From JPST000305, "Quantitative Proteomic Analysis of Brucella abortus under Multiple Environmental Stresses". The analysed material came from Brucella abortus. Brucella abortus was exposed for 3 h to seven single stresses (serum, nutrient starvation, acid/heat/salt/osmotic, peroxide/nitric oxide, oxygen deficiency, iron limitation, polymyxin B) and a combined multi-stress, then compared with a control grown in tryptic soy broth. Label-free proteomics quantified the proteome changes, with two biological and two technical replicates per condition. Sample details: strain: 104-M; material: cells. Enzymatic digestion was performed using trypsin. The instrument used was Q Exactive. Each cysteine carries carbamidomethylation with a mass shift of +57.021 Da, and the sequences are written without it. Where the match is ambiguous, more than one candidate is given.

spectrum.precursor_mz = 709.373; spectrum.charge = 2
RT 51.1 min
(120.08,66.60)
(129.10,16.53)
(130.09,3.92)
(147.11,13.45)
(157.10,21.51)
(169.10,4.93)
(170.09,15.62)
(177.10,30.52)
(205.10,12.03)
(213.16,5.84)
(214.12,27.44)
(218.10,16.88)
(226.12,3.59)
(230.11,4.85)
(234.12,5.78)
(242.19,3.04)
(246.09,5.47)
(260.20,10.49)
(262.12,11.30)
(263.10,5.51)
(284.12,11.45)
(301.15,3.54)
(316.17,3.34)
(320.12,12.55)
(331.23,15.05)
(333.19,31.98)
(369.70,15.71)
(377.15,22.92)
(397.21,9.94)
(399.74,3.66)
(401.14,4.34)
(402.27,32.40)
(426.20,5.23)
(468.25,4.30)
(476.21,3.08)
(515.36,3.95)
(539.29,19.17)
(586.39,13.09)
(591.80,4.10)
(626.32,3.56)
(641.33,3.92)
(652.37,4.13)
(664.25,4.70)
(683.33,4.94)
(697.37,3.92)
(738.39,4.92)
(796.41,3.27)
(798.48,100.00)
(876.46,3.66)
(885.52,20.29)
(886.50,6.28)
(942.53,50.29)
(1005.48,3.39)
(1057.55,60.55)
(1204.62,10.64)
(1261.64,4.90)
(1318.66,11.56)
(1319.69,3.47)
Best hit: VGGFDGSPDAIAAIK (confident)
Molecular formula: C63H100N16O21
Monoisotopic mass: 1416.7249 Da
Intensity explained: 73%
Bonds covered: 12 of 14
Protein: RbsB-2, ribose ABC transporter, periplasmic D-ribose-binding protein (rbsB-2, Q578Y0)
Protein positions: 239-253
Species: Brucella abortus
Fragment annotation: 120.08 is immonium F, 129.10 is a2, 130.09 is y1-NH3, 147.11 is y1, 157.10 is b2, 177.10 is internal GF-CO, 205.10 is internal GF, 214.12 is b3, 242.19 is y2-H2O, 260.20 is y2, 262.12 is internal GGF, 263.10 is internal FD, 284.12 is internal PDA, 320.12 is internal GFD, 331.23 is y3, 377.15 is internal GGFD, 397.21 is internal PDAI, 399.74 is y8^2, 402.27 is y4, 468.25 is internal PDAIA, 476.21 is b5, 515.36 is y5, 586.39 is y6, 798.48 is y8, 942.53 is y10, 1057.55 is y11, 1204.62 is y12, 1261.64 is y13, 1318.66 is y14